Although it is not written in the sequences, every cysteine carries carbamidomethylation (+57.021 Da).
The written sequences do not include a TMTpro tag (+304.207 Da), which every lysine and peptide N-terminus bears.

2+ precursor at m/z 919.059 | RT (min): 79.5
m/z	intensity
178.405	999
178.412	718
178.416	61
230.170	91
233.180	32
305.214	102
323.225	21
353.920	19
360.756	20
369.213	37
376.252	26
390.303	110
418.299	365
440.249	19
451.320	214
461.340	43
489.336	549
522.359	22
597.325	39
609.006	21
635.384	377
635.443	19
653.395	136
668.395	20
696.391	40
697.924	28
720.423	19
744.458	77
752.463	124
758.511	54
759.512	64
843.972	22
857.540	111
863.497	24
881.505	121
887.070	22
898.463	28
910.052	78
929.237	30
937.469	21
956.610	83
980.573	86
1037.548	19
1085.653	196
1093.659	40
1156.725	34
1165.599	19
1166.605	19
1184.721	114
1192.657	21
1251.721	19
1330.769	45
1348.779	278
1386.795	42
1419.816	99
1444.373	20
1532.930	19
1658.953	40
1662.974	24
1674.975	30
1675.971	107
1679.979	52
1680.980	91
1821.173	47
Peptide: LAPGTIVEVW(ox)K (90%)
Formula: C74[13C]14H143N15[15N]4O22
Monoisotopic mass: 1836.1006 Da
Cleavages seen: 9 of 10
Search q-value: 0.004
Protein's organism: Homo sapiens
Measured neutral mass: 1836.103 Da
Peak annotations: 305.214 -> whole tag; 369.213 -> int(PGTI); 390.303 -> a1; 418.299 -> b1; 451.320 -> y1; 461.340 -> a2; 489.336 -> b2; 597.325 -> int(PGTIVE); 635.384 -> y2-H2O; 653.395 -> y2; 744.458 -> b5; 752.463 -> y3; 857.540 -> b6; 863.497 -> y4-H2O; 881.505 -> y4; 910.052 -> prec-H2O++; 956.610 -> b7; 980.573 -> y5; 1085.653 -> b8; 1093.659 -> y6; 1156.725 -> a9; 1184.721 -> b9; 1251.721 -> y8; 1330.769 -> y9-H2O; 1348.779 -> y9; 1386.795 -> b10; 1419.816 -> y10

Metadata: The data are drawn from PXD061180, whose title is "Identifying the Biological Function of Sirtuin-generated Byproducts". Species sampled: Homo sapiens. The protease used was trypsin. Instrument used: Orbitrap Fusion Lumos. Fragmentation used: HCD.